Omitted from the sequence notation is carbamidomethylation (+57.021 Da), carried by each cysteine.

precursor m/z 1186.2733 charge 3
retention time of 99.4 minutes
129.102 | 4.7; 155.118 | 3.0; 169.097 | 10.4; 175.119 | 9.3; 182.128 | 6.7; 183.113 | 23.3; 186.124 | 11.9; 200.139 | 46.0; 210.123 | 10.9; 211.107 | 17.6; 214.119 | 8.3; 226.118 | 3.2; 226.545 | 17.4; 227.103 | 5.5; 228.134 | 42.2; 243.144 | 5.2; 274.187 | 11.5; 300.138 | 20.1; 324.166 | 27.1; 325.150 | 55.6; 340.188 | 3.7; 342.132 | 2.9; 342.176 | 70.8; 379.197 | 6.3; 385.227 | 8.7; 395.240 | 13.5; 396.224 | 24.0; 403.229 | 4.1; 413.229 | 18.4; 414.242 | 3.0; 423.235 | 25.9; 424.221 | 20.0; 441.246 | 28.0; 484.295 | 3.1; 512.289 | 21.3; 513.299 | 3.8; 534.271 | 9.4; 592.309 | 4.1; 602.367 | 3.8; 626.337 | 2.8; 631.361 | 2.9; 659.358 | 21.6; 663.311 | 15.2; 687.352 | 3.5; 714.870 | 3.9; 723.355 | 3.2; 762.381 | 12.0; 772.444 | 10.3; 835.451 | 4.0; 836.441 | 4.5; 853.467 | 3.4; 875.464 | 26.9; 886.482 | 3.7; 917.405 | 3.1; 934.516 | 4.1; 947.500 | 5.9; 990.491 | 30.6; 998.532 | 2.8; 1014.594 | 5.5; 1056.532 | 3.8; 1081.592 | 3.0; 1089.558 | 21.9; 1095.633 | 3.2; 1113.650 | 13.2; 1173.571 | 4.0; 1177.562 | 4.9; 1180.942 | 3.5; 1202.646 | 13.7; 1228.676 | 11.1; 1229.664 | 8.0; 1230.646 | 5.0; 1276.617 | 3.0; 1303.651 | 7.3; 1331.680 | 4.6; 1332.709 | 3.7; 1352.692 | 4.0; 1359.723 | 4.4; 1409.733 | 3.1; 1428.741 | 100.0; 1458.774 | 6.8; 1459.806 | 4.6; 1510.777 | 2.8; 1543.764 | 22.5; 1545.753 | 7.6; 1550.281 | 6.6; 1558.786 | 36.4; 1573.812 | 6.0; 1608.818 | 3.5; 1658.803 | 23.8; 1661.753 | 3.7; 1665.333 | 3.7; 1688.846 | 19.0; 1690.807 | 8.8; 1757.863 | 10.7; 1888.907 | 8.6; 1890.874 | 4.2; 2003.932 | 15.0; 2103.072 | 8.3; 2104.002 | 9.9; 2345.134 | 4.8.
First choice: QVNVPAMIVFINKVDMVDDPELVDLVEMEVR 99%
Modified residues: none | Chemical formula: C157H258N38O49S3 | Calculated mass: 3555.8027 Da | Precursor error: -1.3 ppm | Intensity explained: 72% | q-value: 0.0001 | Species: Fervidobacterium pennivorans | Observed mass: 3555.798 Da
Matched peaks:
169.097,int PA
175.119,y1
186.124,int VN-CO
200.139,a2
210.123,b2-H2O
211.107,b2-NH3
214.119,int VN
227.103,int PE
228.134,b2
243.144,int NK
274.187,y2
300.138,int PAM
324.166,b3-H2O
325.150,b3-NH3
340.188,int PEL
342.176,b3
403.229,y3
423.235,b4-H2O
424.221,b4-NH3
441.246,b4
512.289,int PAMIV
534.271,y4
592.309,b6-NH3
659.358,int PAMIVF
663.311,y5
714.870,y12 2+
723.355,b7-NH3
762.381,y6
835.451,b8-H2O
836.441,b8-NH3
853.467,b8
875.464,y7
934.516,b9-H2O
990.491,y8
998.532,b18-H2O 2+
1056.532,b19-NH3 2+
1081.592,b10-H2O
1089.558,y9
1202.646,y10
1331.680,y11
1352.692,y23 2+
1428.741,y12
1543.764,y13
1550.281,y27-NH3 2+
1558.786,y27 2+
1658.803,y14
1665.333,y29 2+
1757.863,y15
1888.907,y16
2003.932,y17
2345.134,y20

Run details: The origin of the sample is Fervidobacterium pennivorans DSM 9078. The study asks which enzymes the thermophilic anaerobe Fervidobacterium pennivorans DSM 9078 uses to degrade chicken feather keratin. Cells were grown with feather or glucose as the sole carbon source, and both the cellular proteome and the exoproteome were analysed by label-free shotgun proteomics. The sample: strain: DSM 9078; genome: CP003260. Proteolysis was carried out with trypsin. The peptides were measured on Orbitrap Exploris 480.